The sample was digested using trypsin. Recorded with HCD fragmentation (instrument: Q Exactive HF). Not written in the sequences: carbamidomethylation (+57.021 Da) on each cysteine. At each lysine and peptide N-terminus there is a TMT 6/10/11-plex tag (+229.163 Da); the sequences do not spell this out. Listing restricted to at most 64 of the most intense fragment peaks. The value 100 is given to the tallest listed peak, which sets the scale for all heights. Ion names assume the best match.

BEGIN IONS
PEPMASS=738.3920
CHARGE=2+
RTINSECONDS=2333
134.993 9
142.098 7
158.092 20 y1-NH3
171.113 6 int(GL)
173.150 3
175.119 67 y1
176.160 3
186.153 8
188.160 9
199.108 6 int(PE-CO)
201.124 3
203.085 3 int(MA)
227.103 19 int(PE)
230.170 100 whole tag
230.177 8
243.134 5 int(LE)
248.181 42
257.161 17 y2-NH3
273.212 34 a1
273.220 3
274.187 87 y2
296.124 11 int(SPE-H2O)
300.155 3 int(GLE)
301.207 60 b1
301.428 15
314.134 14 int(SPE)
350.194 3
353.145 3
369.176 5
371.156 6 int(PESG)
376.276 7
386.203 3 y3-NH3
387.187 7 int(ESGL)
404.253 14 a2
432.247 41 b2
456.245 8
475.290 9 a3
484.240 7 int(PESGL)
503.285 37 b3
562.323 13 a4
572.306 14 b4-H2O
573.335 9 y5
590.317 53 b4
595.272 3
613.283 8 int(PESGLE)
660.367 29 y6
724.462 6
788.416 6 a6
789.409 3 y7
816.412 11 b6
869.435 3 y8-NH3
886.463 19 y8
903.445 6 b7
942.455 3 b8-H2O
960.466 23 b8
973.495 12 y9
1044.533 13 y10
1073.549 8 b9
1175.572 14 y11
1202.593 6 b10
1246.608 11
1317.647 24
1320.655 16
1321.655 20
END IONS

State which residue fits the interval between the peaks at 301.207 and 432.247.
The observed gap, 131.040, agrees with the residue mass of methionine (M), 131.040.

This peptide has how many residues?
It contains 12 residues.

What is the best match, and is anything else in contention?
AMASPESGLEVR [99%]